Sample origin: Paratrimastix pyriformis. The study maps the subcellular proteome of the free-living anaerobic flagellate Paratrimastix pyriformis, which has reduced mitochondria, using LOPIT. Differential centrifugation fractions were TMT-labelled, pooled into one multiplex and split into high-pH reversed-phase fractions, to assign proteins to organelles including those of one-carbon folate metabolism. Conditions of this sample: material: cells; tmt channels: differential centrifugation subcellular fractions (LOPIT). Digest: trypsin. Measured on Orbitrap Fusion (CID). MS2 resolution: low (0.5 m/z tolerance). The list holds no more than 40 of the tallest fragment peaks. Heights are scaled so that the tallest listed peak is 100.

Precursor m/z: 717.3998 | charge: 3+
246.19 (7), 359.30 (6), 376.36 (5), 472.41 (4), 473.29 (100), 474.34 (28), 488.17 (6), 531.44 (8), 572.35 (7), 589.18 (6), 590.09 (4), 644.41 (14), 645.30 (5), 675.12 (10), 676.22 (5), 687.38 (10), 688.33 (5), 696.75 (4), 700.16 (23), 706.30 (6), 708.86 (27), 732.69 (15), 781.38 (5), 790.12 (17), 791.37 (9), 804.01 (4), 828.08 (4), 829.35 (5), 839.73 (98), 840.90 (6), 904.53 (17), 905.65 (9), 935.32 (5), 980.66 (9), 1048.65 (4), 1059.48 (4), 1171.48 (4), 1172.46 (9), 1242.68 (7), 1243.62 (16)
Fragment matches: 473.29 (y2); 839.73 (b13^2); 474.34 (y2 13C); 790.12 (b12^2); 904.53 (b6); 732.69 (b11^2); 644.41 (b4); 687.38 (y4); 905.65 (b6 13C); 572.35 (y3); 359.30 (y1-NH3); 688.33 (y4 13C); 645.30 (b4 13C); 376.36 (y1)
Potential peptides:
#1 (+229.16)-MAVIFLSDEDLDVPK(+229.16) - high, 99%
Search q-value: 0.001 | Protein: Cytoplasmic dynein 2 heavy chain 1 (PAPYR_7168, A0ABQ8UDJ7) | Protein positions: 120-134 | Taxon: Paratrimastix pyriformis | Neutral mass: 2149.178 Da